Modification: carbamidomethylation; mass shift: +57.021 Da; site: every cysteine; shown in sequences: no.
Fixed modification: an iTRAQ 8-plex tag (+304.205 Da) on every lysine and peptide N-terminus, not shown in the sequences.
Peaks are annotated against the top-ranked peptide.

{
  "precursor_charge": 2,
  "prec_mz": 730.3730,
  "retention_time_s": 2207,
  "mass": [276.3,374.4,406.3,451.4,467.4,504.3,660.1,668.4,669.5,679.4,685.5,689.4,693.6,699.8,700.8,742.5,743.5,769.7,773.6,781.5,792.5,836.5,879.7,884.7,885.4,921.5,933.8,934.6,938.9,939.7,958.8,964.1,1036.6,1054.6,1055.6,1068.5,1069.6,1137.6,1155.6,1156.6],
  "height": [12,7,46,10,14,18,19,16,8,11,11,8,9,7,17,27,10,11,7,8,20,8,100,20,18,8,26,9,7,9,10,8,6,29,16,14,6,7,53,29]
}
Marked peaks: 406.3: y4; 679.4: y7; 792.5: y8; 921.5: y9; 1068.5: y10; 668.4: b3; 781.5: b4; 939.7: b6; 1054.6: b7; 504.3: y5-NH3; 1036.6: b7-H2O; 669.5: b3+i; 1055.6: b7+i; 1069.6: y10+i
Best candidate: SFELTGDGSSR, probability 0.90
Chemical formula: C54[13C]7H98N17[15N]O23
Calculated monoisotopic mass: 1458.7257 Da
Share of listed intensity explained: 32%
Bonds covered: 6 of 10
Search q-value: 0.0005
From protein: Coiled-coil domain containing 92 (Ccdc92, A0ABK0LGU1)
Location: 53-63

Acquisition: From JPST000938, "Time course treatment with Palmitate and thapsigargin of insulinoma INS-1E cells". The sample under study is from Rattus rattus. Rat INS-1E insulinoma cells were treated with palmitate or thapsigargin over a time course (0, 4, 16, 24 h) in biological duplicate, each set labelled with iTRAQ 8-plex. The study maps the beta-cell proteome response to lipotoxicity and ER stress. Recorded for this sample: material: INS-1E insulinoma cells; strain: INS-1E. Proteins were proteolysed with trypsin. Acquired on LTQ Orbitrap Velos with CID. The fragment scans are low resolution (about ±0.5 m/z).